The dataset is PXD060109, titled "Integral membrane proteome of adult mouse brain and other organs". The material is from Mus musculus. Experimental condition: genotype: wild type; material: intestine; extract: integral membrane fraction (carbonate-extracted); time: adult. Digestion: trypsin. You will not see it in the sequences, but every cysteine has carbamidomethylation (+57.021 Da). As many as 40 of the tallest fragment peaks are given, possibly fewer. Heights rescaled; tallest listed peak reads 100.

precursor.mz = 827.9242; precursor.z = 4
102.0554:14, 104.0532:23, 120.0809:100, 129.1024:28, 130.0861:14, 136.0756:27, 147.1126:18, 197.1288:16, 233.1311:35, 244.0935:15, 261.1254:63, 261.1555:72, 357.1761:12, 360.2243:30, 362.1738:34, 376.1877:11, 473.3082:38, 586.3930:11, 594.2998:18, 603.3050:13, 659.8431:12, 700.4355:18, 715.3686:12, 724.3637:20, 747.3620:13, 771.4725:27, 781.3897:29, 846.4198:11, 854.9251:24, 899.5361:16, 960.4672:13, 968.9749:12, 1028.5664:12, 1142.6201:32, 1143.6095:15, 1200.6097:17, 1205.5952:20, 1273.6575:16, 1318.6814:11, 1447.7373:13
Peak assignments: 147.1126: y1; 261.1555: y2; 360.2243: y3; 473.3082: y4; 586.3930: y5; 700.4355: y6; 771.4725: y7; 899.5361: y8; 1028.5664: y9; 1142.6201: y10; 1273.6575: y11; 261.1254: b2; 362.1738: b3; 1205.5952: b10; 603.3050: b10++; 1318.6814: b11; 659.8431: b11++; 1447.7373: b12; 724.3637: b12++; 781.3897: b13++; 854.9251: b14++; 968.9749: b16++; 129.1024: y1-H2O; 130.0861: y1-NH3; 197.1288: b2-CH4SO; 594.2998: b10-H2O++; 715.3686: b12-H2O++; 846.4198: b14-NH3++; 960.4672: b16-NH3++; 233.1311: a2; 244.0935: int EN; 357.1761: int LEN; 376.1877: int FLD; 102.0554: imm. E; 104.0532: imm. M; 120.0809: imm. F
Peptide: M(+15.99)LTPTFHFTILENFLDVMNEQANILVNK, probability 99%
Molecular formula: C150H234N36O44S2
Calculated mass: 3307.6621 Da
Precursor mass error: +1.7 ppm
Explained intensity: 92%
Precursor neutral mass: 3307.668 Da
Residues the ladder does not order: M1-L2, P4-I10, L15-D16